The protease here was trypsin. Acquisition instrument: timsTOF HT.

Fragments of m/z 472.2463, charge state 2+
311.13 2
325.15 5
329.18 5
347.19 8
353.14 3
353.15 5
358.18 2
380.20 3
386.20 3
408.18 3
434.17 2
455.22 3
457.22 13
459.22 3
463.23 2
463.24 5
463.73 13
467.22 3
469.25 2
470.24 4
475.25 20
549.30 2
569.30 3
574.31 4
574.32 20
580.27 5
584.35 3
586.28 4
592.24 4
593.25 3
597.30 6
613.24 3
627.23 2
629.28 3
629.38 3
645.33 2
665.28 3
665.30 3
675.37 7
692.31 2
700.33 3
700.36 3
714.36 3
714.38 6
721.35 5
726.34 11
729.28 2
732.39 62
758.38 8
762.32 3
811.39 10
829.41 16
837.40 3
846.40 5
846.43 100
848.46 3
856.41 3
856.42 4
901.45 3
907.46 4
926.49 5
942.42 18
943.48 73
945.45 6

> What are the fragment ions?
{"846.43": "y(8)", "943.48": "precursor", "732.39": "y(7)", "574.32": "y(5)", "475.25": "y(4)", "829.41": "y(8)-NH3", "463.73": "precursor-NH3++", "726.34": "b(7)", "347.19": "y(3)", "675.37": "y(6)", "597.30": "b(6)", "714.38": "y(7)-H2O", "329.18": "y(3)-H2O", "580.27": "b(6)-NH3", "463.24": "precursor-H2O++", "353.14": "b(4)-NH3", "386.20": "int(GTVQ)", "469.25": "b(5)"}

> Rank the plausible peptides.
PNGTVQEAK (99%)

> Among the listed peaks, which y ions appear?
y3, y4, y5, y6, y7 and y8.

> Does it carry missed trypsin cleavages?
None.